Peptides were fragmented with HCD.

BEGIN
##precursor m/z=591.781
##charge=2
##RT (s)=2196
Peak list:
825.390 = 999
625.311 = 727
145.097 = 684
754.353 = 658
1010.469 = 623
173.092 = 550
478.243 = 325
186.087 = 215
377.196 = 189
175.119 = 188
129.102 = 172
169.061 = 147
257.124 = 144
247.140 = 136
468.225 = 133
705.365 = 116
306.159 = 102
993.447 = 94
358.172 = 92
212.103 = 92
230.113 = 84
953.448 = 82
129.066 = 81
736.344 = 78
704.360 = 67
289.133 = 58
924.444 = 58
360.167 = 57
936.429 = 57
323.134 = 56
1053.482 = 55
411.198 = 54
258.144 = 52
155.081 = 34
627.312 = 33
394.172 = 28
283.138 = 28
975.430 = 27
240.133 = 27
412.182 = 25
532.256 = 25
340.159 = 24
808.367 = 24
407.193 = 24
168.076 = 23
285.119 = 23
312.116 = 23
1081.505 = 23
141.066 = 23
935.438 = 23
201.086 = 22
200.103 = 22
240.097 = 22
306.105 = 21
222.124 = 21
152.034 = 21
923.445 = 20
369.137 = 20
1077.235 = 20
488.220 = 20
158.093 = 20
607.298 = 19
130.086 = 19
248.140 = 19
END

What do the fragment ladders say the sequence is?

The precursor ion at m/z 591.781 carries charge 2+, so its neutral mass is 1181.547 Da.

y series, C-terminal residue first, counted from water plus a proton (19.018):
y1 175.119: +156.101 = R
y2 306.159: +131.040 = M
y3 377.196: +71.037 = A
y4 478.243: +101.047 = T
y5 625.311: +147.068 = F
y6 754.353: +129.042 = E
y7 825.390: +71.037 = A
y8 953.448: +128.058 = Q
y9 1010.469: +57.021 = G
y10 1081.505: +71.036 = A
Gap from the last y ion to MH+: 101.05 = T

Here is the b series, read from the N-terminus and starting from a proton (1.007):
b2 173.092: +172.085 = perhaps A + T (order unknown)
b3 230.113: +57.021 = G
b4 358.172: +128.059 = Q

The peptide assignment is TAGQAEFTAMR, for which the calculated mass is 1181.550 Da.

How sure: confident, 99%
Labelled peaks: [(175.119, "y1"), (306.159, "y2"), (377.196, "y3"), (478.243, "y4"), (625.311, "y5"), (754.353, "y6"), (825.390, "y7"), (953.448, "y8"), (1010.469, "y9"), (1081.505, "y10"), (173.092, "b2"), (230.113, "b3"), (358.172, "b4"), (158.093, "y1-NH3"), (289.133, "y2-NH3"), (360.167, "y3-NH3"), (607.298, "y5-H2O"), (736.344, "y6-H2O"), (808.367, "y7-NH3"), (935.438, "y8-H2O"), (936.429, "y8-NH3"), (468.225, "y8-H2O(2+)"), (993.447, "y9-NH3"), (532.256, "y10-H2O(2+)"), (155.081, "b2-H2O"), (212.103, "b3-H2O"), (340.159, "b4-H2O"), (411.198, "b5-H2O"), (412.182, "b5-NH3"), (145.097, "a2"), (129.066, "int(AG)"), (186.087, "int(GQ)"), (200.103, "int(QA)"), (201.086, "int(AE)"), (257.124, "int(AGQ)")]